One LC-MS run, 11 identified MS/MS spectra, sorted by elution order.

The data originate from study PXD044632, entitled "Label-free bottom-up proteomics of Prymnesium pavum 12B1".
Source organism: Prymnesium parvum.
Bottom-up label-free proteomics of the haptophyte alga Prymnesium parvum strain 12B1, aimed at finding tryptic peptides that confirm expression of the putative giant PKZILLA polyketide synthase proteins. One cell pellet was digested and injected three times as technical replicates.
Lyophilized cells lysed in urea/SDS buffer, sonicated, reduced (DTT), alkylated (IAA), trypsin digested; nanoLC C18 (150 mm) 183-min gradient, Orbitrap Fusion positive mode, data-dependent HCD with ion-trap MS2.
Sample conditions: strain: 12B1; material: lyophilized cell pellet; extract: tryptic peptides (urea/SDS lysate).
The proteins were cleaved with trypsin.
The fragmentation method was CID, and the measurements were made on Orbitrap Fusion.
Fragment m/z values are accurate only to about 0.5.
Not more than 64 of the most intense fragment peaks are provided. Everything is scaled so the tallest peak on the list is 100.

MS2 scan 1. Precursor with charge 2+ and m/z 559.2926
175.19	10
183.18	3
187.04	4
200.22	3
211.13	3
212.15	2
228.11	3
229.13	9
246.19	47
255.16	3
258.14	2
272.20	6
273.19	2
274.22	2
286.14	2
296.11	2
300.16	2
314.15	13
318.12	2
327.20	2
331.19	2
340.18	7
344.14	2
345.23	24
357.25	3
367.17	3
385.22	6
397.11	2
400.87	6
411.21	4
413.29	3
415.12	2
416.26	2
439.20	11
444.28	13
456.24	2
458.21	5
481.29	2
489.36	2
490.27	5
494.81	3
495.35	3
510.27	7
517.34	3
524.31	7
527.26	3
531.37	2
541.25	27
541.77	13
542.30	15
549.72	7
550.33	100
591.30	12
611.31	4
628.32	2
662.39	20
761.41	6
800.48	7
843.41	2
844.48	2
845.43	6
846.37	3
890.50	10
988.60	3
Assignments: 200.22 (a(2)); 211.13 (b(2)-NH3); 228.11 (b(2)); 340.18 (b(3)-NH3); 357.25 (b(3)); 439.20 (b(4)-NH3); 456.24 (b(4)); 490.27 (y(4)); 510.27 (b(5)-NH3); 527.26 (b(5)); 550.33 (p-H2O^2+); 591.30 (y(5)); 611.31 (b(6)-NH3); 628.32 (b(6)); 662.39 (y(6)); 761.41 (y(7)); 843.41 (b(8)); 890.50 (y(8))
Candidates, best first:
1. QVEVATNTQK 0.99
Bond coverage: 6 of 9

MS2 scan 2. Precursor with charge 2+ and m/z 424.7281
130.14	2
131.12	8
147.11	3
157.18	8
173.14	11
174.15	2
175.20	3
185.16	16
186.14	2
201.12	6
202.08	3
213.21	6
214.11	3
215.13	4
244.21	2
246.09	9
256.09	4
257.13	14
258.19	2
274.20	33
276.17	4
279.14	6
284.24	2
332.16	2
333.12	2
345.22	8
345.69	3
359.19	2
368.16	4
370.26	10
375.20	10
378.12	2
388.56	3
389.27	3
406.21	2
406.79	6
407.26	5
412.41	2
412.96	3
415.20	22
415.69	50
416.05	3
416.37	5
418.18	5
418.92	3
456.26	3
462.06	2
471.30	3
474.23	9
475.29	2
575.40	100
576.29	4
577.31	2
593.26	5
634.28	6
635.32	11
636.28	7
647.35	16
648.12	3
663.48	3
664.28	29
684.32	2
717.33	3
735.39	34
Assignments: 130.14 (y(1)-NH3); 147.11 (y(1)); 246.09 (a(2)); 256.09 (b(2)-H2O); 257.13 (b(2)-NH3); 274.20 (b(2)); 276.17 (y(2)); 375.20 (b(3) or y(3)); 415.69 (p-H2O^2+); 474.23 (b(4) or y(4)); 575.40 (y(5)); 576.29 (y(5) isotope); 684.32 (b(6)-H2O); 717.33 (y(6)-H2O); 735.39 (y(6))
Candidates, best first:
1. IC(+57.02)TVVEK 0.99
Bond coverage: 4 of 6

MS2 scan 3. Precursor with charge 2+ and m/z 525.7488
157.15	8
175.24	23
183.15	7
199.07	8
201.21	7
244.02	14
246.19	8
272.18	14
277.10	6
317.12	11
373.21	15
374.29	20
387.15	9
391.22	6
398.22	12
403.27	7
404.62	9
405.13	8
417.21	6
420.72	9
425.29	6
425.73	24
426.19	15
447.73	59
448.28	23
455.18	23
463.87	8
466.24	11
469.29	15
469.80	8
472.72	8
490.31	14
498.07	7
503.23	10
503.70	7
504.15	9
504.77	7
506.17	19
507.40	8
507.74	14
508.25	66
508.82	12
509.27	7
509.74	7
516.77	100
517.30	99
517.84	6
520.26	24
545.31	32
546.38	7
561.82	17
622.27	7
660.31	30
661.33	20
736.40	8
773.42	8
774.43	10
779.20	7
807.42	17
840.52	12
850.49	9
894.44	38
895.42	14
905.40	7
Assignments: 175.24 (y(1)); 244.02 (b(3)); 246.19 (y(2)); 317.12 (y(3)); 373.21 (b(4)-H2O); 374.29 (y(4)); 391.22 (b(4)); 447.73 (y(9)^2+); 506.17 (b(5)); 516.77 (p-H2O^2+); 545.31 (y(6)); 546.38 (y(6) isotope); 660.31 (y(7)); 807.42 (y(8)); 894.44 (y(9)); 895.42 (y(9) isotope)
Candidates, best first:
1. GVSFDGNGAAR 0.99
Bond coverage: 8 of 10

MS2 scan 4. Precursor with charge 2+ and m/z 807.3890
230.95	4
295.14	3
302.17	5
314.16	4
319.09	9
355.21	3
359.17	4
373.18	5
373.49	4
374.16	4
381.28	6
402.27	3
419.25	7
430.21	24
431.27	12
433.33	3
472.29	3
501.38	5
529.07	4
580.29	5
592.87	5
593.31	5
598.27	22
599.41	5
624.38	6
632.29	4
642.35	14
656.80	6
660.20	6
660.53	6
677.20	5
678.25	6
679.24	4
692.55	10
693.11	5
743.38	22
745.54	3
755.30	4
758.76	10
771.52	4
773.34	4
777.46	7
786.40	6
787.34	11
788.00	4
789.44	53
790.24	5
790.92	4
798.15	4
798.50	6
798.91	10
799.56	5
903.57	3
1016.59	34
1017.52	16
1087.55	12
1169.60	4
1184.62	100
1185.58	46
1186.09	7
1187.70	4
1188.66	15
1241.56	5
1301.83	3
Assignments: 302.17 (b(3)); 402.27 (a(4)); 430.21 (b(4)); 580.29 (b(6)-H2O); 592.87 (y(12)^2+); 598.27 (b(6)); 599.41 (b(6) isotope); 678.25 (b(7)-NH3); 692.55 (y(14)^2+); 777.46 (y(7)); 798.50 (p-H2O^2+); 1016.59 (y(10)); 1017.52 (y(10) isotope); 1087.55 (y(11)); 1184.62 (y(12)); 1185.58 (y(12) isotope)
Candidates, best first:
1. TEAQPAPAADSEASLR 0.90
Bond coverage: 6 of 15

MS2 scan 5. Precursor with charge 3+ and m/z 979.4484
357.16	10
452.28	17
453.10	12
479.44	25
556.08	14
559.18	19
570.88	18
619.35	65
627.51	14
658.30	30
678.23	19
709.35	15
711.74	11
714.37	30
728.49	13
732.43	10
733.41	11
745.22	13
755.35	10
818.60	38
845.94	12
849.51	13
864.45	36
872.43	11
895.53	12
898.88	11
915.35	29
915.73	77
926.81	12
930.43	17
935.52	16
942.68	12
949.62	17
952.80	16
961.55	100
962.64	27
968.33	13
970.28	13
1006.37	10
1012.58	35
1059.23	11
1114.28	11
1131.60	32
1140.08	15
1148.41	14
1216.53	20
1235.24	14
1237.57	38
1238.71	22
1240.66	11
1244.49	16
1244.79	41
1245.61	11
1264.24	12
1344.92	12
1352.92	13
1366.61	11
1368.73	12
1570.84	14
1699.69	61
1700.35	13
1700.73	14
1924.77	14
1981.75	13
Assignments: 559.18 (b(6)); 570.88 (y(12)^2+); 619.35 (y(13)^2+); 658.30 (b(7)); 714.37 (y(7)-NH3); 733.41 (y(15)^2+); 745.22 (b(8)); 818.60 (y(8)); 864.45 (b(27)^3+); 898.88 (b(18)^2+); 1012.58 (y(10)); 1140.08 (y(23)^2+); 1237.57 (y(13)); 1238.71 (y(13) isotope); 1352.92 (b(28)^2+); 1366.61 (y(14)); 1368.73 (y(28)^2+); 1570.84 (b(16)); 1699.69 (b(17)); 1924.77 (b(20)); 1981.75 (b(21))
Candidates, best first:
1. AEATDAVSDEKPAADVEPGAGHSAEIADGR 0.90
Bond coverage: 13 of 29

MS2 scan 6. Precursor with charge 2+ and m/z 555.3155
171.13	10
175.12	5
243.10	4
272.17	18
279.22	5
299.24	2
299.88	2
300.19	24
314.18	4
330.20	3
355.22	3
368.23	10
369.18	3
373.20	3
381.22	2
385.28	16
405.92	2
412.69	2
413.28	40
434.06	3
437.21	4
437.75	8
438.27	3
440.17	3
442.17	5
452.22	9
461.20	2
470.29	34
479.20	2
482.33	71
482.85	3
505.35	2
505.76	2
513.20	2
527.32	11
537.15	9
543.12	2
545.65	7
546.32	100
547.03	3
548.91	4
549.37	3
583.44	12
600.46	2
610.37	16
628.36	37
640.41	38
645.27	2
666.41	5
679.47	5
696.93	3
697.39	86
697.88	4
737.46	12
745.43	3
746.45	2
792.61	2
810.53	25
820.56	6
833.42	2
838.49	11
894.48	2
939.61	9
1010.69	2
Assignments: 171.13 (b(2)); 175.12 (y(1)); 272.17 (y(2) or a(3)); 300.19 (b(3)); 368.23 (y(3)-NH3); 369.18 (y(3)-NH3 isotope); 385.28 (y(3)); 405.92 (y(8)^2+); 413.28 (b(4)); 452.22 (b(5)-H2O); 470.29 (b(5)); 482.33 (y(4)); 505.76 (y(10)^2+); 527.32 (b(6)); 546.32 (p-H2O^2+); 583.44 (y(5)); 610.37 (b(7)-H2O); 628.36 (b(7)); 640.41 (y(6)); 679.47 (y(7)-H2O); 697.39 (y(7)); 810.53 (y(8)); 820.56 (b(9)-H2O); 838.49 (b(9)); 939.61 (y(9)); 1010.69 (y(10))
Candidates, best first:
1. VAELGGTPLPR 0.99
Bond coverage: 10 of 10

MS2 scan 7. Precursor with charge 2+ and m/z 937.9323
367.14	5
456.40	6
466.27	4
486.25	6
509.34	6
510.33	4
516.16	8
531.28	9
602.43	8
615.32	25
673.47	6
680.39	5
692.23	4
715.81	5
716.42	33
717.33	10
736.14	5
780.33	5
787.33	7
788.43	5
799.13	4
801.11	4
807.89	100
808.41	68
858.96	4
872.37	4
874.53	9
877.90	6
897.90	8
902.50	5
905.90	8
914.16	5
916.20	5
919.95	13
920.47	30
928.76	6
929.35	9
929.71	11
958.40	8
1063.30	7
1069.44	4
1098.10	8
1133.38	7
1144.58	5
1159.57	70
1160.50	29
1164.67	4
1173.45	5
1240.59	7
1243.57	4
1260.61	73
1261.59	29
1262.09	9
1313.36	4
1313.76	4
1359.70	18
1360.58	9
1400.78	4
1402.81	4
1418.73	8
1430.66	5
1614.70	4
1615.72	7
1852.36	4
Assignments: 516.16 (b(5)); 615.32 (b(6)); 680.39 (y(13)^2+); 715.81 (y(14)^2+); 716.42 (b(7)); 717.33 (b(7) isotope); 787.33 (y(8)-NH3); 807.89 (y(16)^2+); 872.37 (y(17)^2+); 929.71 (p-NH3^2+); 1159.57 (y(11)); 1160.50 (y(11) isotope); 1243.57 (y(12)-NH3); 1260.61 (y(12)); 1261.59 (y(12) isotope); 1359.70 (y(13)); 1360.58 (y(13) isotope); 1430.66 (y(14)); 1614.70 (y(16))
Candidates, best first:
1. MEPSAVTPEEEEAGGITK 0.90
Bond coverage: 6 of 17

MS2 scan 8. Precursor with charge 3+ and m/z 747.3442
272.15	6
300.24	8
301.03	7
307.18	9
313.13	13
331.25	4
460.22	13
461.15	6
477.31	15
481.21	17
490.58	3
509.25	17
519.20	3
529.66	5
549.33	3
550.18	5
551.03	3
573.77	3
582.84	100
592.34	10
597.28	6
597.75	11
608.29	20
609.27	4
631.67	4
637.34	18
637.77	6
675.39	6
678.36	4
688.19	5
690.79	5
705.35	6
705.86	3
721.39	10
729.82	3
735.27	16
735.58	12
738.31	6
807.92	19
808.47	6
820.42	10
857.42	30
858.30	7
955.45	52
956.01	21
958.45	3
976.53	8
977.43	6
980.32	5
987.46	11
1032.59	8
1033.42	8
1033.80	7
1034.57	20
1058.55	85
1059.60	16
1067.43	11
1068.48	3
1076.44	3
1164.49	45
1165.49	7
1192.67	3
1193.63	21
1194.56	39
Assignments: 307.18 (y(2)); 313.13 (b(4)-H2O); 331.25 (b(4)); 460.22 (y(4)-NH3); 477.31 (y(4)); 509.25 (b(6)-H2O); 573.77 (y(10)-H2O^2+); 582.84 (y(10)^2+); 592.34 (y(5)); 608.29 (b(7)-H2O); 637.34 (y(17)^3+); 705.35 (y(6)); 721.39 (b(8)-H2O); 807.92 (y(14)^2+); 820.42 (y(7)); 857.42 (y(15)^2+); 955.45 (y(17)^2+); 958.45 (b(19)-H2O^2+); 980.32 (y(8)); 1058.55 (b(11)-H2O); 1059.60 (b(11)-H2O isotope); 1067.43 (y(9)); 1068.48 (y(9) isotope); 1076.44 (b(11)); 1164.49 (y(10)); 1165.49 (y(10) isotope)
Candidates, best first:
1. EGGSPVVLHEAPSC(+57.02)DLDGIC(+57.02)K 0.99
Bond coverage: 11 of 20

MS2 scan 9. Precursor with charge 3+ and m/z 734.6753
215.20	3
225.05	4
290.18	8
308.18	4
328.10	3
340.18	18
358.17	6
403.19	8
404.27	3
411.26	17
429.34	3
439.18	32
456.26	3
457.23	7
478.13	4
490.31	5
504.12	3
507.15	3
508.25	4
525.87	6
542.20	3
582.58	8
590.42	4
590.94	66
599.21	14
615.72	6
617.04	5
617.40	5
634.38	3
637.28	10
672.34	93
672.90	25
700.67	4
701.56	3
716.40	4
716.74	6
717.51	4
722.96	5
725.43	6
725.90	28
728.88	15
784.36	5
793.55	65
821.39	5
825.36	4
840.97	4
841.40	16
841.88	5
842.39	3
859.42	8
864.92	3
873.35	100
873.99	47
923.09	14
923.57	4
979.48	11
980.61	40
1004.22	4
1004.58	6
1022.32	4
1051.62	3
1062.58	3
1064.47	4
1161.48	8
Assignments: 225.05 (b(2)-H2O); 340.18 (b(3)-H2O); 358.17 (b(3)); 439.18 (b(4)-H2O); 457.23 (b(4)); 542.20 (y(10)^2+); 590.94 (y(11)^2+); 599.21 (b(5)-H2O); 617.40 (b(5)); 672.34 (y(12)^2+); 793.55 (y(14)^2+); 841.40 (b(7)-H2O); 859.42 (b(7)); 873.35 (y(15)^2+); 923.09 (y(16)^2+); 980.61 (y(17)^2+); 1022.32 (b(8))
Candidates, best first:
1. ELDVC(+57.02)EIYPQSLAHNSNGR 0.99
Bond coverage: 7 of 18

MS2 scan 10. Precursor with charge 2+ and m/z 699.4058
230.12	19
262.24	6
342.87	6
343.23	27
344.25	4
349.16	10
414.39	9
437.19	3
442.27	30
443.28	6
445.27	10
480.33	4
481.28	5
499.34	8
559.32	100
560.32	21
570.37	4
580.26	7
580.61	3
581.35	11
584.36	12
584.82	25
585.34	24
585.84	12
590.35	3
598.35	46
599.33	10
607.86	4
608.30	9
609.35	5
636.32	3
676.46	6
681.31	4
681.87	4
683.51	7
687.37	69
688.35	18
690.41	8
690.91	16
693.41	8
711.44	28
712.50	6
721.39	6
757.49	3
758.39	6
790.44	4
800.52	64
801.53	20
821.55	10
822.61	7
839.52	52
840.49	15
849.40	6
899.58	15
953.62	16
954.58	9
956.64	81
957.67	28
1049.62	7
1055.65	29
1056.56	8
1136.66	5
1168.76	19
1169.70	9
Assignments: 230.12 (b(2)); 262.24 (y(2)); 343.23 (b(3)); 349.16 (y(3)); 442.27 (b(4)); 443.28 (b(4) isotope); 445.27 (y(4)-NH3); 481.28 (b(5)-H2O); 499.34 (b(5)); 559.32 (y(5)); 560.32 (y(5) isotope); 570.37 (a(6)); 581.35 (b(6)-NH3); 584.82 (y(11)^2+); 598.35 (b(6)); 599.33 (b(6) isotope); 683.51 (a(7)); 687.37 (y(6)); 688.35 (y(6) isotope); 690.41 (p-H2O^2+); 693.41 (b(7)-H2O); 711.44 (b(7)); 712.50 (b(7) isotope); 800.52 (y(7)); 801.53 (y(7) isotope); 821.55 (b(8)-H2O); 839.52 (b(8)); 840.49 (b(8) isotope); 899.58 (y(8)); 956.64 (y(9)); 957.67 (y(9) isotope); 1049.62 (b(10)); 1055.65 (y(10)); 1056.56 (y(10) isotope); 1136.66 (b(11)); 1168.76 (y(11)); 1169.70 (y(11) isotope)
Candidates, best first:
1. TQLVGVLQPLSSR 0.99
Bond coverage: 9 of 12

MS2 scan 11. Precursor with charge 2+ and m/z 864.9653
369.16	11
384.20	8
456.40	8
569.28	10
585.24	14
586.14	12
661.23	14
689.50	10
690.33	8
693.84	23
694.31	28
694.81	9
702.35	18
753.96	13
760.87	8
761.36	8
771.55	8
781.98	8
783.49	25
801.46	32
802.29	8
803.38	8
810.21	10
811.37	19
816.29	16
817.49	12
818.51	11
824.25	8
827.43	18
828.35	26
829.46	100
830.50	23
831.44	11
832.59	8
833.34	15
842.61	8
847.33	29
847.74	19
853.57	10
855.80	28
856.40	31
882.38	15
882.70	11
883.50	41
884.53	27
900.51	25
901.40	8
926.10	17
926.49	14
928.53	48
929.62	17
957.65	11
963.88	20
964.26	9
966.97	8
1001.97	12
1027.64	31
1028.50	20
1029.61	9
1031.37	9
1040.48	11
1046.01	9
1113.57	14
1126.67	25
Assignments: 585.24 (b(6)-H2O); 702.35 (b(7)); 783.49 (b(8)-H2O); 801.46 (b(8)); 802.29 (b(8) isotope); 829.46 (y(8)); 830.50 (y(8) isotope); 856.40 (p-H2O^2+); 900.51 (b(9)); 901.40 (b(9) isotope); 928.53 (y(9)); 929.62 (y(9) isotope); 1027.64 (y(10)); 1028.50 (y(10) isotope); 1126.67 (y(11))
Candidates, best first:
1. VGMDSLVVVPISQASAR 0.90
Bond coverage: 4 of 16